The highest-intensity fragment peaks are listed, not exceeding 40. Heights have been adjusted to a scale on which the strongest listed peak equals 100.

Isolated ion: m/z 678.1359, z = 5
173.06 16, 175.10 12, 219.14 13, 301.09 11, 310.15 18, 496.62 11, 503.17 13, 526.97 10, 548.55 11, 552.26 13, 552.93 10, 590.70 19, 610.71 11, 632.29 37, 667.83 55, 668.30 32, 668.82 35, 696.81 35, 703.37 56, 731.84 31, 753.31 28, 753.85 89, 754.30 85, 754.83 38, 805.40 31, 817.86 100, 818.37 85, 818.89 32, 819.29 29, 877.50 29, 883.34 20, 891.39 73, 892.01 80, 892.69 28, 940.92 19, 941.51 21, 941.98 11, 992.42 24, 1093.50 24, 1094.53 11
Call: DPNEKRDH(cam)MVLLEFVTAAGITHGMDELYK (confidence 20%); or DPNEK(cam)RDHMVLLEFVTAAGITHGMDELYK (confidence 20%); or DPNEKRDHM(cam)VLLEFVTAAGITHGMDELYK (confidence 10%); or D(cam)PNEKRDHMVLLEFVTAAGITHGMDELYK (confidence 10%)
Precursor neutral mass: 3385.643 Da
Peak identities, assuming the first: {"310.15": "y2 +YK", "552.26": "y4 +EL", "992.42": "y8", "1093.50": "y9 +T", "632.29": "y11++ +GI", "667.83": "y12++ +A", "753.85": "y14++ +TA", "503.17": "y14+++", "883.34": "y23+++", "590.70": "b9++", "696.81": "b11++ +VL", "753.31": "b12++ +L", "817.86": "b13++ +E", "891.39": "b14++ +F", "940.92": "b15++ +V", "703.37": "y19+++ or y13++", "1094.53": "y9 13C"}

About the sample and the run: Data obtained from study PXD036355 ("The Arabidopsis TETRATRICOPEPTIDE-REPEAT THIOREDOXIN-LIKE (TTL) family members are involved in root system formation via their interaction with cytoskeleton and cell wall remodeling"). Derived from Arabidopsis thaliana. Sample details: material: seedlings (2-week-old); extract: anti-GFP immunoprecipitate. The digest was prepared with trypsin. Tandem mass spectra were obtained on Orbitrap Fusion. Fragment m/z values are accurate only to about 0.5.